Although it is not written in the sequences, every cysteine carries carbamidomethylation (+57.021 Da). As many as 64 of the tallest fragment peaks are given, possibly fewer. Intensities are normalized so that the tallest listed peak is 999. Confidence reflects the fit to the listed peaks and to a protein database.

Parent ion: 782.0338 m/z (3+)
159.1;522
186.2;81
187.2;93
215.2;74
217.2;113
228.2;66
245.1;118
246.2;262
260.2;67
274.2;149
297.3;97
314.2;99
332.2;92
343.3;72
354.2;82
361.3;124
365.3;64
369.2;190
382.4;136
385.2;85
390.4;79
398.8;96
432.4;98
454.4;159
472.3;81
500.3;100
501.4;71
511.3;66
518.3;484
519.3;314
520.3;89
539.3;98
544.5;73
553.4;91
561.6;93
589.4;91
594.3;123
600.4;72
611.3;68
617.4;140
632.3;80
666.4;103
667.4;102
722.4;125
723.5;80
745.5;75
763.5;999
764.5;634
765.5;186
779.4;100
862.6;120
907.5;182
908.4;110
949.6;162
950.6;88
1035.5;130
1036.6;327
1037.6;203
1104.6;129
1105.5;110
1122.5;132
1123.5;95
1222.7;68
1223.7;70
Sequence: ACHPQQGQQSWSSVPFSADVK (99%)
Calculated monoisotopic mass: 2343.0702 Da
Error: +4.0 ppm
Matched intensity: 66%
Backbone bonds with an ion: 16 of 20
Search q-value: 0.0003
Identified fragments:
* 246.2 = y2
* 361.3 = y3
* 432.4 = y4
* 260.2 = y5^2
* 666.4 = y6
* 763.5 = y7
* 382.4 = y7^2
* 862.6 = y8
* 949.6 = y9
* 1036.6 = y10
* 1222.7 = y11
* 369.2 = b3
* 594.3 = b5
* 722.4 = b6
* 779.4 = b7
* 390.4 = b7^2
* 907.5 = b8
* 454.4 = b8^2
* 1035.5 = b9
* 518.3 = b9^2
* 1122.5 = b10
* 228.2 = y2-H2O
* 343.3 = y3-H2O
* 745.5 = y7-H2O
* 1104.6 = b10-H2O
* 159.1 = Imm-W
* 764.5 = y7+i
* 908.4 = b8+i
* 950.6 = y9+i
* 1037.6 = y10+i
* 1105.5 = b10-H2O+i
* 1123.5 = b10+i

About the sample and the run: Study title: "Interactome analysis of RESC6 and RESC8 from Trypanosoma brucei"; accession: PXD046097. Species of origin: Trypanosoma brucei. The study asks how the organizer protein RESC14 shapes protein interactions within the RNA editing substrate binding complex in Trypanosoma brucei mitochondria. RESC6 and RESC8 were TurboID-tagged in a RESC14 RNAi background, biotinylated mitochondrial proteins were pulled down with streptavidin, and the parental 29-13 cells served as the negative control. Sample details: strain: procyclic form 29-13; material: mitochondrial extract; extract: streptavidin pulldown of biotinylated proteins; genotype: RESC6-TurboID, RESC14 RNAi. Digestion protease: trypsin. Acquired on Orbitrap Fusion Lumos with HCD. Fragment masses are of low resolution, good to about 0.5 m/z.